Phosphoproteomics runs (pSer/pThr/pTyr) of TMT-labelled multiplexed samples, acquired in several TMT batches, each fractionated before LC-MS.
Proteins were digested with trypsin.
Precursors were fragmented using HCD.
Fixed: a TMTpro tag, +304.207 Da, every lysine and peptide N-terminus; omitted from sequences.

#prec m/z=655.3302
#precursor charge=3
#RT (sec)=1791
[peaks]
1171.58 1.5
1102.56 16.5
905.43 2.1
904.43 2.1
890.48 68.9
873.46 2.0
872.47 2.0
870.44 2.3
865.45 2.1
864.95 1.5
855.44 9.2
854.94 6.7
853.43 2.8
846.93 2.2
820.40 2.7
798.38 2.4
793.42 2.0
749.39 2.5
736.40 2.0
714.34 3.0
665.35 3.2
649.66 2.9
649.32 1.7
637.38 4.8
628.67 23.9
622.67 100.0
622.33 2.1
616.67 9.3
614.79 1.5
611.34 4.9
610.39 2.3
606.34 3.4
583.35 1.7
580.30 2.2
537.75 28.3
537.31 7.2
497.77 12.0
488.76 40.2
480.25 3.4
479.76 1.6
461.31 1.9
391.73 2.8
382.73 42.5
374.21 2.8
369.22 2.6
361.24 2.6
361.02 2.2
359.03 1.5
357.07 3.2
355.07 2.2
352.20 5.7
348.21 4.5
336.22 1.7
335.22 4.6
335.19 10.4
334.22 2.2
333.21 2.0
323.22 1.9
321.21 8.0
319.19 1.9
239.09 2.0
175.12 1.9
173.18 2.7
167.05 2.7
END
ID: RPHS[+79.9663]PDPGAQPAPPR
Conf.: 0.99
Monoisotopic mass: 1962.9750 Da
Error: -3.2 ppm
Bond coverage: 9 of 14
Observed mass: 1962.969 Da
Order not shown by the fragments: P2-H3, P5-D6, A9-Q10, P11-A12
Peak assignments: 175.12 [y1]; 348.21 [b3(2+)]; 352.20 [y3-NH3]; 369.22 [y3]; 382.73 [b4-H3PO4(2+)]; 461.31 [b1]; 488.76 [b6-H3PO4(2+)]; 537.31 [y5]; 537.75 [b6(2+)]; 614.79 [b8(2+)]; 622.67 [parent-H3PO4(3+)]; 649.32 [parent-H2O(3+)]; 649.66 [parent-NH3(3+)]; 665.35 [b10-H3PO4(2+)]; 714.34 [b10(2+)]; 736.40 [y7]; 749.39 [b12-H3PO4(2+)]; 793.42 [y8]; 798.38 [b12(2+)]; 873.46 [y9-NH3]; 890.48 [y9]; 1102.56 [y11]; 1171.58 [y12-H3PO4]